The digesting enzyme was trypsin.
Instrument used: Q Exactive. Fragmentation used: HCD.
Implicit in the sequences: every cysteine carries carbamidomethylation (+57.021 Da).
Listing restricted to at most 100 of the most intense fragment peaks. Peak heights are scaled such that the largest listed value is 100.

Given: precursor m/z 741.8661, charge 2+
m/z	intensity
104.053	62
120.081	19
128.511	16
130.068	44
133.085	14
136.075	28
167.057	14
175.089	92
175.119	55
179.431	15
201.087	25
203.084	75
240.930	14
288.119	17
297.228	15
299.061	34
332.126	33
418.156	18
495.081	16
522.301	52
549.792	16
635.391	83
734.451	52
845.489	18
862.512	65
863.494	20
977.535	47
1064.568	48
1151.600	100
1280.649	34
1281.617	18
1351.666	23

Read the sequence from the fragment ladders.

From precursor m/z 741.8661 and charge 2+, the neutral mass comes to 1481.718 Da.

y series, C-terminal residue first, counted from water plus a proton (19.018):
y1 175.119: +156.101 = R
y(n) 522.301: +347.182 = a gap (residues unknown)
y(n) 635.391: +113.090 = L/I
y(n) 734.451: +99.060 = V
y(n) 862.512: +128.061 = Q
y(n) 977.535: +115.023 = D
y(n) 1064.568: +87.033 = S
y(n) 1151.600: +87.032 = S
y(n) 1280.649: +129.049 = E
y(n) 1351.666: +71.017 = A
Gap from the last y ion to MH+: 131.06 = M

Stepping through the b ions from the N-terminus, beginning from a proton (1.007):
b2 203.084: +202.077 = maybe A + M, or D + S, or T + T; order not shown
b3 332.126: +129.042 = E

So far the sequence reads MAESSDQVL[347.182]R, with masses in place of the unread parts. Leu and Ile weigh the same, so both are written L.

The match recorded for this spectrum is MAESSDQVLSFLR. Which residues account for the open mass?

The gap of 347.182 is SFL, calculated 347.185.
The peptide's calculated mass is 1481.718 Da.

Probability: 0.99
Assigned peaks: 175.119 (y1 +R); 522.301 (y4 +SFL); 635.391 (y5 +L); 734.451 (y6 +V); 862.512 (y7 +Q); 977.535 (y8 +D); 1064.568 (y9 +S); 1151.600 (y10 +S); 1280.649 (y11 +E); 1351.666 (y12 +A); 203.084 (b2 +MA); 332.126 (b3 +E); 845.489 (y7-17); 175.089 (a2); 201.087 (int AE); 288.119 (int AES); 418.156 (int SSDQ); 104.053 (immonium M); 120.081 (immonium F)